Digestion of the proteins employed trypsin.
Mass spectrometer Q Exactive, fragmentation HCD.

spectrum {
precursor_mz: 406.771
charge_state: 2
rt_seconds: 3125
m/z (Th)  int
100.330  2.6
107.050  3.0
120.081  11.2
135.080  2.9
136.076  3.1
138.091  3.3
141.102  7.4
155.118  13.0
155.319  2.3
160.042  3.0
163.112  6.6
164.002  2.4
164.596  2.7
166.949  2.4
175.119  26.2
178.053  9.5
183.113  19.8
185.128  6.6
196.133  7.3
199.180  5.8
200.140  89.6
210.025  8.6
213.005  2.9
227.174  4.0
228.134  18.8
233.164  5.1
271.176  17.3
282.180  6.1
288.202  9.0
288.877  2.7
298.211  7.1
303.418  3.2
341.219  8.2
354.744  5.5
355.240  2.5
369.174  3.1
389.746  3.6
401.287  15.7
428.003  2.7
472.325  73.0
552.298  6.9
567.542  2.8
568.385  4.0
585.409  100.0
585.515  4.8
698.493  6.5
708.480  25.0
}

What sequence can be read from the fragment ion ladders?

The precursor, m/z 406.771 with charge state 2+, has neutral mass 811.527 Da.

Take water plus a proton (19.018) as the start and read the y series from the C-terminus:
y1 175.119: +156.101 = R
y2 288.202: +113.083 = L/I
y3 401.287: +113.085 = L/I
y4 472.325: +71.038 = A
y5 585.409: +113.084 = L/I
y6 698.493: +113.084 = L/I
What is left from the last y ion to MH+: 114.04 = N

b series, N-terminal residue first, counted from a proton (1.007):
b2 228.134: +227.127 = possibly A + R, or L/I + N, or Q + V (order not shown)
b3 341.219: +113.085 = L/I

The matched peptide is NLLAILR, calculated mass 811.528 Da. The masses do not tell L from I, so that choice is not read from the ladders.

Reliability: high, 99%
Assignments:
585.409: y5
200.140: a2
472.325: y4
175.119: y1
228.134: b2
271.176: y2-NH3
401.287: y3
288.202: y2
341.219: b3
298.211: int. LLA
185.128: int. LA
698.493: y6
199.180: int. LL-CO
227.174: int. LL
568.385: y5-NH3